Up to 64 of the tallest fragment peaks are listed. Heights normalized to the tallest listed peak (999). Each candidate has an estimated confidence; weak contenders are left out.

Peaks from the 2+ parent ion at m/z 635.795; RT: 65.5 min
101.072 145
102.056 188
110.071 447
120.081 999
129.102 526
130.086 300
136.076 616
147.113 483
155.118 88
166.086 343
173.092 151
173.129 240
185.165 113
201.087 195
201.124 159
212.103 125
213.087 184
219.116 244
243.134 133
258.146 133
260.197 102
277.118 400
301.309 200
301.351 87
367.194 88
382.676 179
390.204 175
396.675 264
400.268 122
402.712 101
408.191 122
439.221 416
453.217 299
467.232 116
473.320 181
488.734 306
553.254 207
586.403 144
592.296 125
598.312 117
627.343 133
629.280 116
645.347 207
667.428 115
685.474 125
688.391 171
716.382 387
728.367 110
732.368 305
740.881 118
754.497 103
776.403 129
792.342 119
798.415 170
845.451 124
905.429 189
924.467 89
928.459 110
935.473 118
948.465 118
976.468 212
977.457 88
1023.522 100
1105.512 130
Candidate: GDYHRYLAEF
Certainty: 0.99
Chemical formula: C59H79N15O17; Theoretical neutral mass: 1269.5778 Da; Matched intensity: 40%; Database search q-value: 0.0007; Observed mass: 1269.575 Da; Peptide ends: one end was not made by the enzyme; Order not fixed by the main ion series: G1-Y3
Peak identities: 120.081 Imm-F, 136.076 Imm-Y, 110.071 Imm-H, 277.118 y2-H2O, 166.086 y1, 488.734 b8 2+, 453.217 b7 2+, 396.675 b6 2+, 976.468 b8, 553.254 b9 2+, 905.429 b7, 102.056 Imm-E, 798.415 y6, 1105.512 b9, 792.342 b6, 935.473 y7, 948.465 a8, 629.280 b5

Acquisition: Sampled organism(s): Mus musculus. Sample conditions: strain: C57BL/10J; extract: SDS lysate, MED FASP LysC and trypsin digest. Digest: trypsin. How were the spectra acquired? On Q Exactive HF, using HCD.